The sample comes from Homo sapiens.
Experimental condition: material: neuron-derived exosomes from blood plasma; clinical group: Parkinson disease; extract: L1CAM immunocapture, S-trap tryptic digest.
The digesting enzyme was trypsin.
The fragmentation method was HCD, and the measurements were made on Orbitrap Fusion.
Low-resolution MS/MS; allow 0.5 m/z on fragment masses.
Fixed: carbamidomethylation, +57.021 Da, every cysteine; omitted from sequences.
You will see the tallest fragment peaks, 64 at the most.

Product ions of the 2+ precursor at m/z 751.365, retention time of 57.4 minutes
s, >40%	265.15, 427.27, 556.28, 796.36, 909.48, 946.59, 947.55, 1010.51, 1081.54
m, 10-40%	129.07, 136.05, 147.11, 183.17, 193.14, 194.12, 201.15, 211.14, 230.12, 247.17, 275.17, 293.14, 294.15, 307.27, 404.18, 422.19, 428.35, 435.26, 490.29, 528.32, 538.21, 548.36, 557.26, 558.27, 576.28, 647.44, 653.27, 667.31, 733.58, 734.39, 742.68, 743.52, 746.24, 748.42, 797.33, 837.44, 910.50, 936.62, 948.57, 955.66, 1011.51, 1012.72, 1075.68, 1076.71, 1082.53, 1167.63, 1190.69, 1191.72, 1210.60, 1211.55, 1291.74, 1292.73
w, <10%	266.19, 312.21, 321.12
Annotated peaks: 129.07 y1-H2O; 147.11 y1; 183.17 b2-H2O; 201.15 b2; 312.21 b3-H2O; 404.18 y3; 427.27 b4; 428.35 b4 M+1; 528.32 a5; 538.21 b5-H2O or y10 2+; 556.28 b5; 557.26 b5 M+1; 742.68 parent-H2O 2+; 946.59 y9; 947.55 y9 M+1; 1075.68 y10
Ranked matches: {"LSEPEGGPEMAKEK": "40%"}